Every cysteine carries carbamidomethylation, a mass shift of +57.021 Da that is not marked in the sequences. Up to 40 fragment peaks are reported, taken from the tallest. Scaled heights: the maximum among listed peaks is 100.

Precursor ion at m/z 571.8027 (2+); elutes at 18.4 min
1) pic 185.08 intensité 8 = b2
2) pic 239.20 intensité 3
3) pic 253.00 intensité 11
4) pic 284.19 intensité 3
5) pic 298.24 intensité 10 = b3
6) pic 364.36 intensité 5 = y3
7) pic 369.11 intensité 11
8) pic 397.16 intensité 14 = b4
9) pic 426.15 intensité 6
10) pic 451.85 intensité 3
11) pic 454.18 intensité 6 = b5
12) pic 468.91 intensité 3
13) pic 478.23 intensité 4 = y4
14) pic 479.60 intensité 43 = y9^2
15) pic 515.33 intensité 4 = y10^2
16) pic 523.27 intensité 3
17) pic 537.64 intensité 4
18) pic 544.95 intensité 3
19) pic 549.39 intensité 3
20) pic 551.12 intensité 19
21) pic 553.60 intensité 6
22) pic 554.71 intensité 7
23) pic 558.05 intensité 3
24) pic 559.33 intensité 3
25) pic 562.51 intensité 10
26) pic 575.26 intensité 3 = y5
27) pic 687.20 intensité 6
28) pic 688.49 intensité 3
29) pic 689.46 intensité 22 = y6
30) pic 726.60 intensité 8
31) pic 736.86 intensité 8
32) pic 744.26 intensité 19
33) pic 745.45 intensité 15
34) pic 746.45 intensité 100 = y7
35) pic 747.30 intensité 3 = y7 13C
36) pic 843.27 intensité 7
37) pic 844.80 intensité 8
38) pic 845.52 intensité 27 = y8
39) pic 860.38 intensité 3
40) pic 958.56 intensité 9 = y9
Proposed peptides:
* IALVGNPNCGK, very strong, 99%
Molecular formula: C48H83N15O15S | Calculated mass: 1141.5914 Da | Share of listed intensity explained: 59% | Backbone bonds with an ion: 8 of 10 | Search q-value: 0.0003 | Order not shown by the fragments: C9-K11

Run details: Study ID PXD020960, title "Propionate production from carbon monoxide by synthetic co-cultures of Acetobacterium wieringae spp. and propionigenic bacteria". Organisms in this study: Acetobacterium wieringae and Anaerotignum neopropionicum DSM 3847. Conditions of this sample: strain: Acetobacterium wieringae strain JM + Anaerotignum neopropionicum DSM 3847; material: cell pellet; treatment: carbon monoxide with 20 mM acetate; medium: basal medium with 1 mM formate, 0.1 g/L yeast extract, 20 mM acetate, CO/N2/CO2 (50:30:20) headspace; time: day 4; extract: SDS lysate, in-gel trypsin digest; fraction: gel slice 1. Digestion: trypsin. The spectra come from LTQ Orbitrap, and fragmentation was by CID. The fragment scans are low resolution (about ±0.5 m/z).